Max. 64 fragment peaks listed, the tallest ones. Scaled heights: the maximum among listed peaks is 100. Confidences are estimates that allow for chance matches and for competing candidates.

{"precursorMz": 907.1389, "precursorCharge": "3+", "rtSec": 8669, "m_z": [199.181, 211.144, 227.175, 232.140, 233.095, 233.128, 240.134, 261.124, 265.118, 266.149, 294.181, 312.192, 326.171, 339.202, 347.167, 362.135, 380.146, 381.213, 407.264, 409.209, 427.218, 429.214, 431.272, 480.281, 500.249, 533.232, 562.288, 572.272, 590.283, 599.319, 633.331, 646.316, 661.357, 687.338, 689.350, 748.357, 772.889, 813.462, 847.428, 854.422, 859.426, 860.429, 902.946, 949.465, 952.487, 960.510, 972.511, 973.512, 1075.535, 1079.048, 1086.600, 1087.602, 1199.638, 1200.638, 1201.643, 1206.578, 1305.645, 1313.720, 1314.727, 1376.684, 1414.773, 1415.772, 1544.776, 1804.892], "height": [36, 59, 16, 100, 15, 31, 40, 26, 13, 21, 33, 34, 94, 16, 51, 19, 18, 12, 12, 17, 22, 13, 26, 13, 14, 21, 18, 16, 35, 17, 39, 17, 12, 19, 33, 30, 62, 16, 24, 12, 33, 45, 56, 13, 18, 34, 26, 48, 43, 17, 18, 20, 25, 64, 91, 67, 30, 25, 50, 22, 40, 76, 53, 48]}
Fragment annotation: 431.272: y3 +KQR | 633.331: y5 +SD | 748.357: y6 +D | 847.428: y7 +V | 960.510: y8 +L | 1075.535: y9 +D | 1206.578: y10 +M | 1305.645: y11 +V | 1376.684: y12 +A | 1544.776: y14 +PA | 772.889: y14(2+) | 854.422: y15(2+) +Y | 1804.892: y16 +P | 902.946: y16(2+) | 952.487: y17(2+) +V | 227.175: b2 +LL | 1414.773: b13 | 199.181: a2 | 240.134: internal PAA | 326.171: internal PLD | 339.202: internal PAAV | 362.135: internal DTY-H2O | 380.146: internal DTY | 427.218: internal PLDT | 429.214: internal PYPA | 500.249: internal PYPAA | 590.283: internal PLDTY | 599.319: internal PYPAAV | 689.350: internal PLDTYV
Candidates: {"LLPLDTYVPYPAAVMDLVDSDKQR": 0.99}
Mods: none
Elemental formula: C123H195N29O38S
Mass error: +0.4 ppm
Bond coverage: 14 of 23
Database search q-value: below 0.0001
Measured neutral mass: 2718.395 Da
Order taken from the database: P3-Y7, P11-A12, S20-D21, K22-R24

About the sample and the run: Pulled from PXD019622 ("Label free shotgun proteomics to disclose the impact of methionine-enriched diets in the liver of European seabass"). The biological source of the sample is Dicentrarchus labrax. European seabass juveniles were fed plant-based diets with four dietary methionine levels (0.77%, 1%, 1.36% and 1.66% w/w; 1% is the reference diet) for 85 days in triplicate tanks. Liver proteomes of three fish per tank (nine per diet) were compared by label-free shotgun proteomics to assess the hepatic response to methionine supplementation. Conditions of this sample: material: liver; time: 85 days of feeding. The digest was prepared with trypsin. Spectra were acquired on Q Exactive.